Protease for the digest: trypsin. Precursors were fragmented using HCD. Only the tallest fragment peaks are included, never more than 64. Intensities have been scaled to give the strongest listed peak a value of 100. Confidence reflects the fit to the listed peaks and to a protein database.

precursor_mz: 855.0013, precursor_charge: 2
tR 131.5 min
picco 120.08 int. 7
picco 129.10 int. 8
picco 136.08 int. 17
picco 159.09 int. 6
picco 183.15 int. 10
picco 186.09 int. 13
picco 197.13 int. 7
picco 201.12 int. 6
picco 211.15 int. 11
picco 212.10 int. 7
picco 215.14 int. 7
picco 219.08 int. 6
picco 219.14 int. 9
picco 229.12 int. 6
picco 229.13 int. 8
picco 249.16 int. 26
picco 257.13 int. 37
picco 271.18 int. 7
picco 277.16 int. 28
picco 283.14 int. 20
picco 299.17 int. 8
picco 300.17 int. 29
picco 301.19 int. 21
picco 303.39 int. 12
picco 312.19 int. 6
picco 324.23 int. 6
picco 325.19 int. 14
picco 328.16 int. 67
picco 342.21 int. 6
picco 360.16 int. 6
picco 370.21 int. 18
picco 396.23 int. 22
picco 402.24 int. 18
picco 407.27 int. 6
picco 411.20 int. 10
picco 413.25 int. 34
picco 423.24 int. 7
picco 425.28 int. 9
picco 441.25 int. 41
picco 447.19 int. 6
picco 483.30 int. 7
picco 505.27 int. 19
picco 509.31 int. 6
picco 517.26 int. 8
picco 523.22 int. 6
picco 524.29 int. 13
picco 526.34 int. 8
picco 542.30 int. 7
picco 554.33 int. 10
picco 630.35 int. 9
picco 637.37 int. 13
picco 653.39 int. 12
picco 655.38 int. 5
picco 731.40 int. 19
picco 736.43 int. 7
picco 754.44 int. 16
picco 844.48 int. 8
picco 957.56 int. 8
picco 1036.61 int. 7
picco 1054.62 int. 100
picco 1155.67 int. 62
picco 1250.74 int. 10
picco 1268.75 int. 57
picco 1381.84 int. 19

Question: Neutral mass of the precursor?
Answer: The neutral mass is 1707.988 Da, from (m/z − 1.00728) × 2.

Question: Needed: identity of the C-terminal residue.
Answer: Lysine, i.e. K.

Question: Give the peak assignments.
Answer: 301.19 = y3, 402.24 = y4, 517.26 = y5, 630.35 = y6, 731.40 = y7, 844.48 = y8, 957.56 = y9, 1054.62 = y10, 1155.67 = y11, 1268.75 = y12, 1381.84 = y13, 257.13 = b4, 328.16 = b5, 441.25 = b6, 554.33 = b7, 655.38 = b8, 129.10 = y1-18, 1036.61 = y10-18, 1250.74 = y12-18, 423.24 = b6-18, 637.37 = b8-18, 229.13 = a4, 300.17 = a5, 413.25 = a6, 526.34 = a7, 183.15 = int. PL-28, 186.09 = int. AGG, 197.13 = int. LT-18, 201.12 = int. LD-28, 211.15 = int. PL, 215.14 = int. LT, 229.12 = int. LD, 299.17 = int. GGAI, 312.19 = int. LTP, 324.23 = int. PLI, 425.28 = int. ILTP, 653.39 = int. PLITLD

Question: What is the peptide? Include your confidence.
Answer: AAGGAILTPLITLDTPGK
Probability correct: 99%